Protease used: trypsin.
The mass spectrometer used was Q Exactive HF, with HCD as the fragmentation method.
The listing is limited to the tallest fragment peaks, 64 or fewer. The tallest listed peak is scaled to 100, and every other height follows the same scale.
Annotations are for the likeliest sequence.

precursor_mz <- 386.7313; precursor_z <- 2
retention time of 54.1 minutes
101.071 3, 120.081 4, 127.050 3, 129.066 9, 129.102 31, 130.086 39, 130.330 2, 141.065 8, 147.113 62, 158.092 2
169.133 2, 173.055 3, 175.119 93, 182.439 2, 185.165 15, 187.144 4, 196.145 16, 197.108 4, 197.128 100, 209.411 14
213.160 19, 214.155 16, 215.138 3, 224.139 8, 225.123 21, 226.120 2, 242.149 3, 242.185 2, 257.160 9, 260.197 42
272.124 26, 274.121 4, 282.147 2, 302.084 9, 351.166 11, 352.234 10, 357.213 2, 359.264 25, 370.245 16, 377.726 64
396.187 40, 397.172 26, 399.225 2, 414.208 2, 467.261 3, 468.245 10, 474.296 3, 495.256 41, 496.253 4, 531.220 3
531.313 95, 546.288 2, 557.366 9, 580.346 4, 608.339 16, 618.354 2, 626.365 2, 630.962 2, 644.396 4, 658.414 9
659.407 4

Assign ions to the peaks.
[(531.31, "y5+"), (377.73, "precursor-H2O++"), (147.11, "y1+"), (260.20, "y2+"), (495.26, "b5-H2O+"), (396.19, "b4-H2O+"), (130.09, "y1-NH3+"), (129.10, "y1-H2O+"), (397.17, "b4-NH3+"), (272.12, "int. GDV"), (359.26, "y3+"), (225.12, "b2-NH3+"), (213.16, "int. VL"), (608.34, "b6-H2O+"), (214.16, "a2+"), (185.17, "int. VL-CO"), (224.14, "b2-H2O+"), (644.40, "y6+"), (173.06, "int. GD"), (101.07, "a1+"), (242.15, "b2+"), (474.30, "y4+"), (242.19, "y2-H2O+"), (282.15, "b3-NH3+")]

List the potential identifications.
QLGDVLK - 99%

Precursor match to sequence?
Since the calculated m/z is 386.7318, the error works out to -1.3 ppm.

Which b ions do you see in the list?
b2.

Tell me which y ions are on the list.
y1, y2, y3, y4, y5 and y6.

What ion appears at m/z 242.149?
m/z 242.149 is b2+: the first 2 residues (QL), charge 1+.